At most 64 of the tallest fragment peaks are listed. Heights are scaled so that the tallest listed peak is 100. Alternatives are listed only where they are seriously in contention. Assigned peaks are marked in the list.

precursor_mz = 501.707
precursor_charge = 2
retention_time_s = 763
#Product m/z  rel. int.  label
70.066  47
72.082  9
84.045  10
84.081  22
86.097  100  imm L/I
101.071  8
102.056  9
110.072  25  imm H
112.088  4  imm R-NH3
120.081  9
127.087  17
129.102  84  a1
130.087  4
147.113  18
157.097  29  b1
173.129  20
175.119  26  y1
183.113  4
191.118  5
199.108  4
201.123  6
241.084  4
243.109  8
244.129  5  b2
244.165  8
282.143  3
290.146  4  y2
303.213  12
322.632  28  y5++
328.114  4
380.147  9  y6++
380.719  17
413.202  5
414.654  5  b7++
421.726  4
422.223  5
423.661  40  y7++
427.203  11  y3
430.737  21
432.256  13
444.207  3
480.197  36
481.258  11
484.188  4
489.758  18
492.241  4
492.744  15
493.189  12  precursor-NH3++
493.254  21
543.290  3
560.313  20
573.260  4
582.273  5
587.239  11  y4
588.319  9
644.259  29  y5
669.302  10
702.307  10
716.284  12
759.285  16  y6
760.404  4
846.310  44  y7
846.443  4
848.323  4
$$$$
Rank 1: [Carbamyl]-LSDGC[Carbamidomethyl]HDR - 99%
Modified residues: carbamylation on the N-terminus and carbamidomethylation on C5
Theoretical neutral mass: 1001.3985 Da
Matched intensity: 49%
Source protein: WW domain-containing adapter protein with coiled-coil (WAC, Q9BTA9)
Position in protein: 11-18
Precursor neutral mass: 1001.399 Da

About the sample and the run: The sample was taken from Homo sapiens. Sample conditions: strain: U2OS; treatment: hydroxyurea; time: 24 h; extract: His10-SUMO-2 conjugate purification (denaturing). The proteins underwent trypsin digestion. Fragmentation technique: HCD.